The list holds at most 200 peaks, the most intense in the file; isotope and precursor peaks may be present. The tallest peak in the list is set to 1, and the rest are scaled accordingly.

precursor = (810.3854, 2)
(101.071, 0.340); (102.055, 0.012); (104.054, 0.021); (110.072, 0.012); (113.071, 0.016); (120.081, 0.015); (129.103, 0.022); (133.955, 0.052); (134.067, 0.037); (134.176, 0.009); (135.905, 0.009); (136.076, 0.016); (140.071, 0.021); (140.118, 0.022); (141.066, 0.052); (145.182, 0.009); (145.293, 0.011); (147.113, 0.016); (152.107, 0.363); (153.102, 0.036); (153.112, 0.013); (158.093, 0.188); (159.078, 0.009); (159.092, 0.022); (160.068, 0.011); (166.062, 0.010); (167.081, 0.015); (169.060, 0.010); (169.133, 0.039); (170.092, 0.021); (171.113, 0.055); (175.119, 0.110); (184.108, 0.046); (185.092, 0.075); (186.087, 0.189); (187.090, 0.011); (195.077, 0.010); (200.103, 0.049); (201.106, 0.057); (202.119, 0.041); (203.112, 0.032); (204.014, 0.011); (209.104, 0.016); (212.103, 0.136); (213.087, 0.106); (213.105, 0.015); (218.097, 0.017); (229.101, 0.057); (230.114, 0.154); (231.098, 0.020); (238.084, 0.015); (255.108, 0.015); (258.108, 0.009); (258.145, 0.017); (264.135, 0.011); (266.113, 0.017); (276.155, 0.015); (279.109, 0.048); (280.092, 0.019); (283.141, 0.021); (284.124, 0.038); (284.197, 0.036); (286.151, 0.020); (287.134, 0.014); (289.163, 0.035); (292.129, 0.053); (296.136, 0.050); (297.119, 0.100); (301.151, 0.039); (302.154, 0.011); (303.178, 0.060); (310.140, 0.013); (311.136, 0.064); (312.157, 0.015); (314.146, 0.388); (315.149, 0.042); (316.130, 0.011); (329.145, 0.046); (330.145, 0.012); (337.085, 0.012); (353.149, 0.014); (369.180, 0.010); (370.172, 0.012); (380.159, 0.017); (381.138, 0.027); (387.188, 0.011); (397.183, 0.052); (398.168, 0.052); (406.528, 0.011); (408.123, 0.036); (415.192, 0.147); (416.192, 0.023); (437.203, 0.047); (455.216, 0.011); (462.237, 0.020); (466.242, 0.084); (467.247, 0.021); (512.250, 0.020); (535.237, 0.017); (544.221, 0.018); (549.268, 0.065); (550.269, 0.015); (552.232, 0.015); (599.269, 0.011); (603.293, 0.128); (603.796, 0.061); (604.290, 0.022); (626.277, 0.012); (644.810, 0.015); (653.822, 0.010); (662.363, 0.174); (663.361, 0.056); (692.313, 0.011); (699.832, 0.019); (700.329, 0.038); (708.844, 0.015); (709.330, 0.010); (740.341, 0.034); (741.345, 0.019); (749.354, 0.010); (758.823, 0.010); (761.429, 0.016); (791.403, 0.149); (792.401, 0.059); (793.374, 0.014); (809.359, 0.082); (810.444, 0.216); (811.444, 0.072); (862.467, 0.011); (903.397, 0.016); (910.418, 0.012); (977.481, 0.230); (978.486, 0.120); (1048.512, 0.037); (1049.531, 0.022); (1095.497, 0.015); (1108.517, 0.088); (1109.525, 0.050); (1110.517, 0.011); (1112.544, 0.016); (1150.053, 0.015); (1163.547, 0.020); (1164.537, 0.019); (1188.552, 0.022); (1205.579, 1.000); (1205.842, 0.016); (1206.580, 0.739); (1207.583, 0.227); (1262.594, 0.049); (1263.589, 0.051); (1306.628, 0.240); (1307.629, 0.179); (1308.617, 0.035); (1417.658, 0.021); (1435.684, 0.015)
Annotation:
| m/z | ion |
|---|---|
| 175.119 | y1 +R |
| 303.178 | y2 +Q |
| 466.242 | y3 +Y |
| 662.363 | y4 +K[+68.0262] |
| 791.403 | y5 +E |
| 977.481 | y6 +W |
| 1108.517 | y7 +M |
| 1205.579 | y8 +P |
| 603.293 | y8^2 |
| 1306.628 | y9 +T |
| 653.822 | y9^2 |
| 186.087 | b2 +NA |
| 314.146 | b3 +Q |
| 415.192 | b4 +T |
| 512.250 | b5 +P |
| 1188.552 | y8-NH3 |
| 644.810 | y9-H2O^2 |
| 1417.658 | y10-NH3 |
| 708.844 | y10-H2O^2 |
| 709.330 | y10-NH3^2 |
| 169.060 | b2-NH3 |
| 296.136 | b3-H2O |
| 297.119 | b3-NH3 |
| 397.183 | b4-H2O |
| 398.168 | b4-NH3 |
| 158.093 | a2 |
| 286.151 | a3 |
| 200.103 | internal-AQ |
| 201.106 | internal-PM-CO |
| 202.119 | internal-QT-CO |
| 212.103 | internal-QT-H2O |
| 229.101 | internal-PM |
| 230.114 | internal-QT |
| 264.135 | internal-YQ-CO |
| 283.141 | internal-AQT-H2O |
| 292.129 | internal-YQ |
| 301.151 | internal-AQT |
| 316.130 | internal-WE |
| 544.221 | internal-PMWE |
| 740.341 | internal-PMWEK[+68.0262] |
| 101.071 | Q immonium |
| 102.055 | E immonium |
| 104.054 | M immonium |
| 136.076 | Y immonium |
| 159.092 | W immonium |
| 187.090 | b2 isotope |
| 213.105 | internal-QT-H2O isotope |
| 302.154 | internal-AQT isotope |
| 315.149 | b3 isotope |
| 416.192 | b4 isotope |
| 467.247 | y3 isotope |
| 603.796 | y8^2 isotope |
| 663.361 | y4 isotope |
| 741.345 | internal-PMWEK[+68.0262] isotope |
| 792.401 | y5 isotope |
| 978.486 | y6 isotope |
| 1109.525 | y7 isotope |
| 1206.580 | y8 isotope |
| 1207.583 | y8 2nd isotope |
| 1307.629 | y9 isotope |
Putative peptide: NAQTPMWEK[+68.0262]YQR [high]
Modifications: crotonylation on K9
Elemental formula: C72H106N20O21S
Monoisotopic mass: 1618.7562 Da
Precursor mass error: +0.0 ppm
Intensity explained: 69%
Bonds covered: 10 of 11
From protein: UPF0304 protein YfbU (yfbU, Q8XCV1)
Position in protein: 128-139
Termini: one end was not made by the enzyme
Order taken from the database: N1-A2

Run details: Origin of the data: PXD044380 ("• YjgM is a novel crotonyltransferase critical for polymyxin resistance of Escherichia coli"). Source species: Escherichia coli. Recorded for this sample: material: whole-cell protein; genotype: wild type; extract: crotonyl-lysine peptide enrichment. Enzyme: trypsin. Note that the data were acquired on Q Exactive with HCD fragmentation.